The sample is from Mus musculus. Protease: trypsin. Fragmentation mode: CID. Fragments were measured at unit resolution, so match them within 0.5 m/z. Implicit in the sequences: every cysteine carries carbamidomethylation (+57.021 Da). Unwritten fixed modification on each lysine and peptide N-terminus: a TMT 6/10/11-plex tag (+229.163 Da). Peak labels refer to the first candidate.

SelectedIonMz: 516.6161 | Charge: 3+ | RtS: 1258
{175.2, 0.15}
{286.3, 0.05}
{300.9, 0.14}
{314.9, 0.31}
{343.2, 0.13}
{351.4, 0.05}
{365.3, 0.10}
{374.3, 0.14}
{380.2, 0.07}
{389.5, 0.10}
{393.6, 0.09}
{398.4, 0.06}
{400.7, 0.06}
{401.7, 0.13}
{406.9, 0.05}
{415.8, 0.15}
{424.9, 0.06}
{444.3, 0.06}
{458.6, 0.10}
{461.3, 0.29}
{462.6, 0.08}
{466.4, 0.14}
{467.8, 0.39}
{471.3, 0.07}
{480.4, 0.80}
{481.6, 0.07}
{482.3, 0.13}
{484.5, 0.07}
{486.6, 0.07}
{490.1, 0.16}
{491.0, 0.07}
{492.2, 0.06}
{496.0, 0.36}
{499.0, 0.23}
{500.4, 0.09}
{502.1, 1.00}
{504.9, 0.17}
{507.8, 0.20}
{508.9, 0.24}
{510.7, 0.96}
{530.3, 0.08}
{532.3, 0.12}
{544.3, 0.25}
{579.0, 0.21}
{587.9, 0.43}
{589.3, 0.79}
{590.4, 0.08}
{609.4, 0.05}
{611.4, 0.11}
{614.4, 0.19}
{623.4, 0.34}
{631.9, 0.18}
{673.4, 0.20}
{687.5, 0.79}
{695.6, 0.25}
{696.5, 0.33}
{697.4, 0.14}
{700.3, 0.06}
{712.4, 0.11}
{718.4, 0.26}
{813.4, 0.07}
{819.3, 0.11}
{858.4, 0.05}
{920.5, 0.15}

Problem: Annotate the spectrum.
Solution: 175.2 (y1 +R), 374.3 (y3 +AQ), 461.3 (y4 +S), 532.3 (y5 +A), 589.3 (y6 +G), 718.4 (y7 +E), 819.3 (y8 +T), 920.5 (y9 +T), 314.9 (b3²⁺ +RLE), 365.3 (b4²⁺ +T), 415.8 (b5²⁺ +T), 480.4 (b6²⁺ +E), 508.9 (b7²⁺ +G), 544.3 (b8²⁺ +A), 587.9 (b9²⁺ +S), 623.4 (b10²⁺ +A), 687.5 (b11²⁺ +Q), 444.3 (y4-NH3), 482.3 (b2-NH3), 611.4 (b3-NH3), 712.4 (b4-NH3), 813.4 (b5-NH3), 579.0 (b9-H2O²⁺), 614.4 (b10-H2O²⁺), 510.7 (parent-H2O³⁺), 590.4 (y6 M+1)

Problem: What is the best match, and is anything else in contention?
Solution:
1. RLETTEGASAQR [99%]

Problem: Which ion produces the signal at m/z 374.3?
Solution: At m/z 374.3 the ion is y3, which denotes the last 3 residues (AQR), charge 1+.